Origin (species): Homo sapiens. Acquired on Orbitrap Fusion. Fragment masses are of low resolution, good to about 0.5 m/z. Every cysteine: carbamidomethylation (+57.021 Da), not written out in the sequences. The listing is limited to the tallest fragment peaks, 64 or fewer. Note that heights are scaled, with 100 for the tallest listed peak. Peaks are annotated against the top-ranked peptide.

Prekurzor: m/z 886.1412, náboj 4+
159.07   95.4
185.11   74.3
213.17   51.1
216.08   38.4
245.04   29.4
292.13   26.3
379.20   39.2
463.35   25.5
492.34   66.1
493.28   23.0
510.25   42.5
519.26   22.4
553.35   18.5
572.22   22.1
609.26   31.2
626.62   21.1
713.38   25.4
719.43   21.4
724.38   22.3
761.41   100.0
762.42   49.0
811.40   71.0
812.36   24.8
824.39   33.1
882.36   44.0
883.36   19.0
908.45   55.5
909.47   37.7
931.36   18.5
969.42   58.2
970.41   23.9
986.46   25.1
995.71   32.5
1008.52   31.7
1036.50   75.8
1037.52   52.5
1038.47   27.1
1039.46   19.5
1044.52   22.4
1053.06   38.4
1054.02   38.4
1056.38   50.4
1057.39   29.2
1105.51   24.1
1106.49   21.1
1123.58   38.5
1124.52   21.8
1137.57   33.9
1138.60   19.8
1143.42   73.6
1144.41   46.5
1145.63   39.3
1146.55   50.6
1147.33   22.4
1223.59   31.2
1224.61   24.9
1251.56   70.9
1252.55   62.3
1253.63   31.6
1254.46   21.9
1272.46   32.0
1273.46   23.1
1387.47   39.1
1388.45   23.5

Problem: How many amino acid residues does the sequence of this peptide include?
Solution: The peptide has 31 residues.

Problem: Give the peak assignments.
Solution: b7 at 761.41, Imm-W at 159.07, b9 at 1036.50, a2 at 185.11, y11 at 1143.42, y7 at 811.40, b11 at 1251.56, b4 at 492.34, b11 M+1 at 1252.55, y9 at 969.42, b8 at 908.45, b9 M+1 at 1037.52, b2 at 213.17, y10 at 1056.38, b7 M+1 at 762.42, y11 M+1 at 1144.41, y8 at 882.36, y4 at 510.25, y3 at 379.20, y13 at 1387.47, b10 at 1123.58, y19++ at 1053.06, b8 M+1 at 909.47, y18++ at 995.71, y12 at 1272.46, y5 at 609.26, y10 M+1 at 1057.39, y2 at 292.13, y18-H2O++ at 986.46, y7 M+1 at 812.36, b10-H2O at 1105.51, y9 M+1 at 970.41, y13 M+1 at 1388.45, y12 M+1 at 1273.46, b4 M+1 at 493.28, b9++ at 519.26, y6 at 724.38, y11++ at 572.22, b10 M+1 at 1124.52, b12++ at 719.43, b10-H2O M+1 at 1106.49, b11++ at 626.62, y8 M+1 at 883.36, y17++ at 931.36

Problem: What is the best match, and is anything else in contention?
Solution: VLLR(+10)PGDFQSQWDEDDNEDESSSASDVMSHK(+8), secure, 99%

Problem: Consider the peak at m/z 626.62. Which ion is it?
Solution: m/z 626.62 is assigned as b11++, that is, the first 11 residues (VLLRPGDFQSQ), charge 2+.